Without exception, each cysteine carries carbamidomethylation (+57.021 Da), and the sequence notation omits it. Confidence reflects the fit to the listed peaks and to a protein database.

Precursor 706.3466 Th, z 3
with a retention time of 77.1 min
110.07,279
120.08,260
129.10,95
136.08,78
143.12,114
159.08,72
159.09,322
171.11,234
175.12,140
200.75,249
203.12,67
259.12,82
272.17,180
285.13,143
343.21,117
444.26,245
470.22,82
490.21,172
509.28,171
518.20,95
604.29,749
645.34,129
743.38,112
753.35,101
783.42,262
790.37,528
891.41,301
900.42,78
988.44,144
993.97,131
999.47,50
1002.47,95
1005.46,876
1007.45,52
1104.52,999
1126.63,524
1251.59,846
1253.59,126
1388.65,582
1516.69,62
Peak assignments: {"y_1": 175.12, "y_2": 272.17, "y_3": 343.21, "y_4": 444.26, "y_5": 604.29, "y_6": 790.37, "y_7": 891.41, "y_8": 1005.46, "y_9": 1104.52, "y_10": 1251.59, "y_11": 1388.65, "y_17²⁺": 1002.47, "b_2": 171.11, "y_8-NH3": 988.44, "b_5-H2O": 470.22, "a_2": 143.12, "int GT": 159.08, "int HF": 285.13, "H immonium": 110.07, "F immonium": 120.08, "W immonium": 159.09}
Proposed sequence: IGTESLQHFVNTWCTAPR
Estimated probability: 99%
Close rivals: none
Modifications: only the fixed ones
Molecular formula: C93H141N27O28S
Precursor mass error: +0.9 ppm
Bonds covered: 13 of 17
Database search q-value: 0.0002
Protein match: Cytochrome b-c1 complex subunit 2, mitochondrial (552671, A0A7M7R8Q3)
Residues: 192-209
Measured neutral mass: 2116.018 Da
Stretches of unproven order: T3-Q7

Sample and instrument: The sample is from Apis mellifera. Proteins were cut into peptides with trypsin. Analysis was carried out on Q Exactive.